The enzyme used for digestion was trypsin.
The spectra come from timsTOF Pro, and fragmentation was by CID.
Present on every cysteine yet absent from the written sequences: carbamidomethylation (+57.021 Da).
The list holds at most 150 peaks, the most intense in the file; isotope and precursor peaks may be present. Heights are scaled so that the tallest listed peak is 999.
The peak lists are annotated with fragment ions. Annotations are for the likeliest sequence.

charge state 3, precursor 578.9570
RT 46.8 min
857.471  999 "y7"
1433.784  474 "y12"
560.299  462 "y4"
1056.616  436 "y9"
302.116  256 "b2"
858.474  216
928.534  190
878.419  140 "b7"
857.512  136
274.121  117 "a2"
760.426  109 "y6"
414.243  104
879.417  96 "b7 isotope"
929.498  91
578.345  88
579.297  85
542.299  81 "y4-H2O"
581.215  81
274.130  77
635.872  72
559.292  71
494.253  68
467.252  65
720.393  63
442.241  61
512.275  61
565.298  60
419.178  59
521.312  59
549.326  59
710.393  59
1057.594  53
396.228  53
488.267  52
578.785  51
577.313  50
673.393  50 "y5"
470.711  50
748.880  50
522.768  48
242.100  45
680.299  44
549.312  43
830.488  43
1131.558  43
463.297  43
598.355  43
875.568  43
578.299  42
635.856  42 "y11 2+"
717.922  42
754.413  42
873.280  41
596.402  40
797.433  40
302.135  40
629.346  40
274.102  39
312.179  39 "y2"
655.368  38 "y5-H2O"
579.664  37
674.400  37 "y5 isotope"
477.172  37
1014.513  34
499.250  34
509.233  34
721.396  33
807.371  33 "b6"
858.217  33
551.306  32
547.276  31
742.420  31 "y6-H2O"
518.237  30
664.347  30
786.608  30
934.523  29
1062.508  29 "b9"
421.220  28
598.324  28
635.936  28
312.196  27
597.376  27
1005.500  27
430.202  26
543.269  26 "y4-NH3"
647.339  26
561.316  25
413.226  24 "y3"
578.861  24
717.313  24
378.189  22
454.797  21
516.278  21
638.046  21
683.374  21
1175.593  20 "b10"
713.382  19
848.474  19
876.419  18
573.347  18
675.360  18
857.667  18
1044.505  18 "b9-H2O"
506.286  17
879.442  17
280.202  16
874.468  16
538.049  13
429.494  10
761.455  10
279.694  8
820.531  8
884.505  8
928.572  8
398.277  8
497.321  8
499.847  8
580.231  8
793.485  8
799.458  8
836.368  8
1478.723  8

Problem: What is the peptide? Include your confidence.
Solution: DWYDVKAPSIFTHR (99%)

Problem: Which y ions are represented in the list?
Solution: y2, y3, y4, y5, y6, y7, y9, y11 and y12.

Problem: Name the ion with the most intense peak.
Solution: Ion y7 is the peak at m/z 857.471: the last 7 residues (PSIFTHR), charge 1+.